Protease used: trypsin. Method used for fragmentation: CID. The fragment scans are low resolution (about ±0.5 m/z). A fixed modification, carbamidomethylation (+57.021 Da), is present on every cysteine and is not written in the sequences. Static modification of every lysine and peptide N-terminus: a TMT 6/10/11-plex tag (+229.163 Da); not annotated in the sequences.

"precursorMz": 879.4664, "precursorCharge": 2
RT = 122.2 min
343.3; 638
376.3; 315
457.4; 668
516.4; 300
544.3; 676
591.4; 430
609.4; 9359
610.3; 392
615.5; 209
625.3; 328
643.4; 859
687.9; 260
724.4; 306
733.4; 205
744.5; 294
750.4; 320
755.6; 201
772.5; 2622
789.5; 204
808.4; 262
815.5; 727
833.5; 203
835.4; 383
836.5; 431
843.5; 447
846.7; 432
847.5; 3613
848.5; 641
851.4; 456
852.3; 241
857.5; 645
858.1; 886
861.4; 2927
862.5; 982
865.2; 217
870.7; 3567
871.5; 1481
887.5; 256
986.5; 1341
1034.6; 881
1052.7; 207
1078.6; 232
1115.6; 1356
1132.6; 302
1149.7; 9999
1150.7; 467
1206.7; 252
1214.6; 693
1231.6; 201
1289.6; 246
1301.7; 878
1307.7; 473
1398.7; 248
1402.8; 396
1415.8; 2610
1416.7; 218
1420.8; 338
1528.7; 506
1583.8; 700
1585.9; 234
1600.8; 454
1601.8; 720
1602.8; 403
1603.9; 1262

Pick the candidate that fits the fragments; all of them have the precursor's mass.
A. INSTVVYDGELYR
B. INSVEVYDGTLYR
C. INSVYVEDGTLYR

Choice B (INSVEVYDGTLYR). Series b and y, matched ions: 12 for A, 20 for B and 16 for C.

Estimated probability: 99%
What each peak is:
609.4,y5
724.4,y6
887.5,y7
986.5,y8
1115.6,y9
1214.6,y10
1301.7,y11
1415.8,y12
343.3,b1
457.4,b2
544.3,b3
643.4,b4
772.5,b5
1034.6,b7
1149.7,b8
1206.7,b9
1307.7,b10
1420.8,b11
1583.8,b12
591.4,y5-H2O
1398.7,y12-NH3
625.3,b4-H2O
755.6,b5-NH3
1132.6,b8-NH3
1289.6,b10-H2O
1402.8,b11-H2O
516.4,a3
615.5,a4
744.5,a5
870.7,precursor-H2O²⁺
610.3,y5 13C
1150.7,b8 13C
1416.7,y12 13C